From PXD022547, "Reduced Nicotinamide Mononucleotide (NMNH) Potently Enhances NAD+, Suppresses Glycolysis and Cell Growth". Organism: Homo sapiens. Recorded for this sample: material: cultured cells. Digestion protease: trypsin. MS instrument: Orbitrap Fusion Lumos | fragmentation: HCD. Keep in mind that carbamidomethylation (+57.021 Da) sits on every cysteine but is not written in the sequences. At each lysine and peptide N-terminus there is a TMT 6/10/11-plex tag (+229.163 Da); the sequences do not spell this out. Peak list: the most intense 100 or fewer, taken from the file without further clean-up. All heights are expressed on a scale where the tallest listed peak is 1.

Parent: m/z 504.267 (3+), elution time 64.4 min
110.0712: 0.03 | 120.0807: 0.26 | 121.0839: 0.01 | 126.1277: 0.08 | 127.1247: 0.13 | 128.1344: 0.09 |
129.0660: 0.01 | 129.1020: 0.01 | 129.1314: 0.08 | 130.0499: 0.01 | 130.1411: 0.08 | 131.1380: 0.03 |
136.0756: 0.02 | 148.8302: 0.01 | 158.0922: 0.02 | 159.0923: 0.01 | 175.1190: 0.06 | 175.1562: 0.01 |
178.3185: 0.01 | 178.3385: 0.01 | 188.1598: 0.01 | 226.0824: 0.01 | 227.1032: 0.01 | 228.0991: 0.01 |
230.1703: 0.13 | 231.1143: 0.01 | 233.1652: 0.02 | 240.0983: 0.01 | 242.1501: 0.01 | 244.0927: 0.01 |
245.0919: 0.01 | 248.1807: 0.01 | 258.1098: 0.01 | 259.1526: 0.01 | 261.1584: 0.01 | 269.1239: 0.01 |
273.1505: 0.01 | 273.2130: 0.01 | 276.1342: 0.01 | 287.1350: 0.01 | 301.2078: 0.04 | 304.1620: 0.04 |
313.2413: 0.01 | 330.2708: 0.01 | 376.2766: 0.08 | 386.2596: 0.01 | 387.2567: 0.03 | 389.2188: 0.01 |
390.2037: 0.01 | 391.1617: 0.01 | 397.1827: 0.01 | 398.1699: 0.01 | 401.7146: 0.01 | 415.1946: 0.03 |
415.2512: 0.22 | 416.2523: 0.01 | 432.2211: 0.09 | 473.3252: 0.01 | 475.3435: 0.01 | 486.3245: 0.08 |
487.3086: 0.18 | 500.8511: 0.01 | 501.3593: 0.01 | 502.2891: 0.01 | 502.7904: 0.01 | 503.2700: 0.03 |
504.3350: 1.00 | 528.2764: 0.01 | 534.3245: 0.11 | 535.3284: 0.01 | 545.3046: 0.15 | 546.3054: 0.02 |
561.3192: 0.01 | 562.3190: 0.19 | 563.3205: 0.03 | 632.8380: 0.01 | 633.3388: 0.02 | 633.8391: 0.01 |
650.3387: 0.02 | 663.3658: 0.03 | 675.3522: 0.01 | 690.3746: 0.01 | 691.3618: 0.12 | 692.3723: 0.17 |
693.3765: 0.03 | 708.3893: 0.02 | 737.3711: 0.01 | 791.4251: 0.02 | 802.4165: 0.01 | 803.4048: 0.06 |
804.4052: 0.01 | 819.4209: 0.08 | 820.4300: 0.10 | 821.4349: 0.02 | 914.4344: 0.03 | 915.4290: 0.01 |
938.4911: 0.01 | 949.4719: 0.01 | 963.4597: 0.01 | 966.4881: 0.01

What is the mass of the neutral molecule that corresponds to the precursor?
It comes to 1509.779 Da, via (m/z − 1.00728) × 3.

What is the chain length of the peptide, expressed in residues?
Number of residues: 10.

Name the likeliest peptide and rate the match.
ANFEQFLQER
Confidence in the match: almost certain, 99%

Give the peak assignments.
y_1	175.12
y_2	304.16
y_3	432.22
y_4	545.30
y_5	692.37
y_6	820.43
y_7	949.47
b_1	301.21
b_2	415.25
b_3	562.32
b_4	691.36
b_5	819.42
b_6	966.49
y_1-NH3	158.09
y_2-NH3	287.14
y_3-NH3	415.19
y_4-NH3	528.28
y_5-NH3	675.35
y_6-H2O	802.42
y_6-NH3	803.40
y_6-H2O 2+	401.71
a_1	273.21
a_2	387.26
a_3	534.32
a_4	663.37
a_5	791.43
a_6	938.49
internal FL-CO	233.17
internal EQ-H2O	240.10
internal LQ	242.15
internal EQ	258.11
internal FL	261.16
internal QF	276.13
internal QFL	389.22
internal NFE	391.16
imm. F	120.08
intact tag	230.17
reporter ion	126.13
reporter ion	127.12
reporter ion	128.13
reporter ion	129.13
reporter ion	130.14
reporter ion	131.14
imm. F 13C	121.08
b_2 13C	416.25
a_3 13C	535.33
y_4 13C	546.31
b_3 13C	563.32
y_5 13C	693.38
y_6-NH3 13C	804.41
y_6 13C	821.43

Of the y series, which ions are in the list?
y1, y2, y3, y4, y5, y6 and y7.

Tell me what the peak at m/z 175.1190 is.
For m/z 175.1190, the assignment is y_1: the last residue (R), charge 1+.